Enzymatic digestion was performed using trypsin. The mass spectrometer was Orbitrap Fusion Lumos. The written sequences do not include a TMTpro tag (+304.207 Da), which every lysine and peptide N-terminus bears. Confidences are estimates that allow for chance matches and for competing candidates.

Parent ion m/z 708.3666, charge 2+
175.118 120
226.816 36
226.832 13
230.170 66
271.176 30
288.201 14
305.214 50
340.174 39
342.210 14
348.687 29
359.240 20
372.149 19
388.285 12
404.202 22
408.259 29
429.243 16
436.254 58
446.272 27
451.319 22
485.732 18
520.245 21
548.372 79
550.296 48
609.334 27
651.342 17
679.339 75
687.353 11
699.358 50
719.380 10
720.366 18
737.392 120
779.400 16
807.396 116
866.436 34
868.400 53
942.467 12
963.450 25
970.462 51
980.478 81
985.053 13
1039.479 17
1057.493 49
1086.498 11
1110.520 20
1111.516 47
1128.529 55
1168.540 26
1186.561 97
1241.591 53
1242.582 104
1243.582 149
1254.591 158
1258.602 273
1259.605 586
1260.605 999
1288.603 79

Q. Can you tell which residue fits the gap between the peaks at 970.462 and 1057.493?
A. The separation is 87.031, consistent with serine (S) at residue mass 87.032.

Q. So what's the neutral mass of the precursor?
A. 1414.719 Da. Working: subtract the proton mass 1.00728 from the m/z, then multiply by 2.

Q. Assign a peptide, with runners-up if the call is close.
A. MNEQYSALR
Confidence: 0.99
Next best: none close

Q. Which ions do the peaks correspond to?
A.
* 175.12 = y1
* 288.20 = y2
* 359.24 = y3
* 446.27 = y4
* 609.33 = y5
* 737.39 = y6
* 866.44 = y7
* 980.48 = y8
* 436.25 = b1
* 550.30 = b2
* 679.34 = b3
* 807.40 = b4
* 970.46 = b5
* 1057.49 = b6
* 1128.53 = b7
* 271.18 = y2-NH3
* 342.21 = y3-NH3
* 429.24 = y4-NH3
* 719.38 = y6-H2O
* 720.37 = y6-NH3
* 963.45 = y8-NH3
* 1039.48 = b6-H2O
* 1110.52 = b7-H2O
* 408.26 = a1
* 651.34 = a3
* 779.40 = a4
* 942.47 = a5
* 699.36 = p-H2O++
* 372.15 = int(NEQ)
* 305.21 = whole tag

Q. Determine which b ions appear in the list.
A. b1, b2, b3, b4, b5, b6 and b7.

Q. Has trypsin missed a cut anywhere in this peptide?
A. Count: 0.

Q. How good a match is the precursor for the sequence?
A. Expected m/z 708.3672; deviation -0.9 ppm.